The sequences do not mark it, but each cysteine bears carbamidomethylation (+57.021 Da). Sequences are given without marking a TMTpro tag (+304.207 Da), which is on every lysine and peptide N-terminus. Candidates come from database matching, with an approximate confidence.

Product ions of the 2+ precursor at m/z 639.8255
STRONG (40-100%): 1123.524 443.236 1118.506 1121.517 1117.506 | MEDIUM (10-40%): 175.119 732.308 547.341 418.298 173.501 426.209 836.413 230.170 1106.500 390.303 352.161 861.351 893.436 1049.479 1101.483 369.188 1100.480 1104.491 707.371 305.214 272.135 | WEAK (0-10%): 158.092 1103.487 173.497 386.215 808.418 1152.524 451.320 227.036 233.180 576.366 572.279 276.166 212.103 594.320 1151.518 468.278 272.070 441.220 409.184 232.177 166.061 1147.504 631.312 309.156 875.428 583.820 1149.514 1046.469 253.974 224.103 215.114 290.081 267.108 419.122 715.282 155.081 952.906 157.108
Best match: IECEGPNR
Confidence: confident, 99%
Elemental formula: C46[13C]7H88N14[15N]2O18S; Calculated monoisotopic mass: 1277.6359 Da; Precursor error: +0.4 ppm; Backbone bonds with an ion: 6 of 7; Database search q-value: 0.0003; Order not shown by the fragments: P6-N7
Fragment ions: 157.11 (y1-H2O), 158.09 (y1-NH3), 175.12 (y1), 272.14 (y2-NH3), 305.21 (tag ion), 369.19 (y3-NH3), 386.22 (y3), 390.30 (a1), 418.30 (b1), 419.12 (internal ECE), 426.21 (y4-NH3), 443.24 (y4), 547.34 (b2), 572.28 (y5), 631.31 (precursor-NH3^2), 707.37 (b3), 715.28 (y6-NH3), 732.31 (y6), 808.42 (a4), 836.41 (b4), 861.35 (y7), 875.43 (b5-H2O), 893.44 (b5)

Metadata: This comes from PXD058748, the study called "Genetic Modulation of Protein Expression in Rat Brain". Sample: Rattus norvegicus. Sample details: material: whole brain. The proteins underwent trypsin digestion. MS instrument: Orbitrap Fusion | fragmentation: HCD.